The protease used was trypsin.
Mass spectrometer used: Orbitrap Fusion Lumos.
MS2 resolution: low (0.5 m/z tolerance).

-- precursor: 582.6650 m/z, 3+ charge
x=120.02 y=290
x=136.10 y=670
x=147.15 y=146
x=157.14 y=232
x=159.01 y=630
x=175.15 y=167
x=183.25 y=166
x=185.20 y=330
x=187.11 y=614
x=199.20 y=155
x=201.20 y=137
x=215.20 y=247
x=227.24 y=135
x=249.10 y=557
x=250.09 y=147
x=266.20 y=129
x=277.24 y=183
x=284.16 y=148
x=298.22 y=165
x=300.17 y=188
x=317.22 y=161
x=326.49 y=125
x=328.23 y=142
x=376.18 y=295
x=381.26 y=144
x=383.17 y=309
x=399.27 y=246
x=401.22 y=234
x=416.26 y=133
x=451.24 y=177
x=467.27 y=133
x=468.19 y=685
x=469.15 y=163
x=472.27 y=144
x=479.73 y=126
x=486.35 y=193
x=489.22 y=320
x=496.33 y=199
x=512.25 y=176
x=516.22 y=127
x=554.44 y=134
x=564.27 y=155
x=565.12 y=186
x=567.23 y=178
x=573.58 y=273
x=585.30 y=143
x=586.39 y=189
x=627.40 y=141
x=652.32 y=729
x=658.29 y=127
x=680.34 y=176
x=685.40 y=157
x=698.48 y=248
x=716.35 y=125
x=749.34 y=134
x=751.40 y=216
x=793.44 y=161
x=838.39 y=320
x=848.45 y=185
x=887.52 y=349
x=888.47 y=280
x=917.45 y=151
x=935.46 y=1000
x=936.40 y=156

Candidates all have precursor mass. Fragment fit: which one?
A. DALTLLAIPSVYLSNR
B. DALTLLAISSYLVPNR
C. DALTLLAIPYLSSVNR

DALTLLAIPSVYLSNR, listed as A. b and y ions matched in the spectrum: 14 for A, 10 for B and 9 for C.

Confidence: confident
Annotation: 136.10 is imm(Y) | 159.01 is a(2) | 175.15 is y(1) | 187.11 is b(2) | 300.17 is b(3) | 376.18 is y(3) | 383.17 is b(4)-H2O | 401.22 is b(4) | 468.19 is y(8)++ | 472.27 is y(4)-NH3 | 489.22 is y(4) | 627.40 is b(6) | 652.32 is y(5) | 680.34 is b(7)-H2O | 698.48 is b(7) | 751.40 is y(6) | 793.44 is b(8)-H2O | 838.39 is y(7) | 935.46 is y(8) | 936.40 is y(8) M+1